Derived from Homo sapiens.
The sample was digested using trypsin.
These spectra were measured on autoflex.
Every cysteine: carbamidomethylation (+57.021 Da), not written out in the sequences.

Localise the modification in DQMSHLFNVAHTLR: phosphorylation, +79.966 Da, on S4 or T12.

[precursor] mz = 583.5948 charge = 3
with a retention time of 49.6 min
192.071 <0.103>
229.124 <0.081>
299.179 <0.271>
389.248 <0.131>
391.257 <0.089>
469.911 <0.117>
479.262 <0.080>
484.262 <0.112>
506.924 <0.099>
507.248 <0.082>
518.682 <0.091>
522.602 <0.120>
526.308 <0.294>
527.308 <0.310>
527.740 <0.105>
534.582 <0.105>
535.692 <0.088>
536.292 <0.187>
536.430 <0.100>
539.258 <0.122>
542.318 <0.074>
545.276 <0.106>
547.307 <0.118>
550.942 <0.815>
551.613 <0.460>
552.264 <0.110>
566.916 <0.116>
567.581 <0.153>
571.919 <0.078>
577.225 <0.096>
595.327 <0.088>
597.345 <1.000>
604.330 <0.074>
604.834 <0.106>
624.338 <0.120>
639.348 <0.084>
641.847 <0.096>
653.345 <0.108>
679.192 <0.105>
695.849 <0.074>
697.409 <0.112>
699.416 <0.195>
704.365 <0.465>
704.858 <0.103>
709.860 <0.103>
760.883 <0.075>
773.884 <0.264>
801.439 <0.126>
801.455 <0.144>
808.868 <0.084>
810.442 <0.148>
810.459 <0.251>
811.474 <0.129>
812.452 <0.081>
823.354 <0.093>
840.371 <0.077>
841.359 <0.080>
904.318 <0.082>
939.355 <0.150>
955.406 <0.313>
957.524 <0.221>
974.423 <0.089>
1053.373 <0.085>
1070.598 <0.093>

Fits S4, not T12: y5++ at 299.179, y4 at 526.308 and y5 at 597.345. Site = S4; peptide = DQMS[Phospho]HLFNVAHTLR.

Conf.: 0.99
Fragment matches:
y5++ 299.179
y3 389.248
y8++ 479.262
b8-NH3++ 518.682
y4 526.308
b9-H3PO4++ 527.740
precursor-H3PO4+++ 550.942
y10-H2O++ 595.327
y5 597.345
y10++ 604.330
y10++ M+1 604.834
b5 679.192
y12-H3PO4++ 704.365
y13-NH3++ 808.868
y7 810.459
b7-H3PO4 841.359
b7 939.355
b8-H3PO4 955.406
y8 957.524
b8 1053.373
y9 1070.598